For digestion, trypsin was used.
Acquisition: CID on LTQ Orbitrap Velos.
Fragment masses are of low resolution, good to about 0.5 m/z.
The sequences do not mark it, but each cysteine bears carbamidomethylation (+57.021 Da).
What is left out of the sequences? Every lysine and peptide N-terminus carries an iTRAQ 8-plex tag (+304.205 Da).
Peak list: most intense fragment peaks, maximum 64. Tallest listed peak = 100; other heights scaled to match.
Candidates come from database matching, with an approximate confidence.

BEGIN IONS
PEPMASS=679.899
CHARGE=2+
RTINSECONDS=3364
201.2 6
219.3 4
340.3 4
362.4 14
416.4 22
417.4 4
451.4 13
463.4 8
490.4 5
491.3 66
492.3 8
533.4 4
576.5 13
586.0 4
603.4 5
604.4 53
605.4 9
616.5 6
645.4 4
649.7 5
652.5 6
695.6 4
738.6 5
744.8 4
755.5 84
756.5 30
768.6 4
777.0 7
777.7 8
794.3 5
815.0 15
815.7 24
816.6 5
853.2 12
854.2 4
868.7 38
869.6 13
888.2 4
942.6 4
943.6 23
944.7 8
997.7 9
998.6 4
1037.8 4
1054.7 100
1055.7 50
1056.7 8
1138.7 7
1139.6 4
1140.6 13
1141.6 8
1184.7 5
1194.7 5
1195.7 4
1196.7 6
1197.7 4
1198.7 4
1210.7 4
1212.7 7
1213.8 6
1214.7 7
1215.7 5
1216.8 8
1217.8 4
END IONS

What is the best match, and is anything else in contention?
  GEIPLELQR 99%

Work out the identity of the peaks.
- 416.4: y3
- 755.5: y6
- 868.7: y7
- 997.7: y8
- 362.4: b1
- 491.3: b2
- 604.4: b3
- 943.6: b6
- 1056.7: b7
- 1184.7: b8
- 738.6: y6-17
- 463.4: a2
- 576.5: a3
- 417.4: y3 13C
- 492.3: b2 13C
- 605.4: b3 13C
- 756.5: y6 13C
- 869.6: y7 13C
- 944.7: b6 13C
- 998.6: y8 13C

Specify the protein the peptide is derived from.
UBX domain-containing protein 2B (Ubxn2b, P0C627, Rattus norvegicus), residues 178 to 186.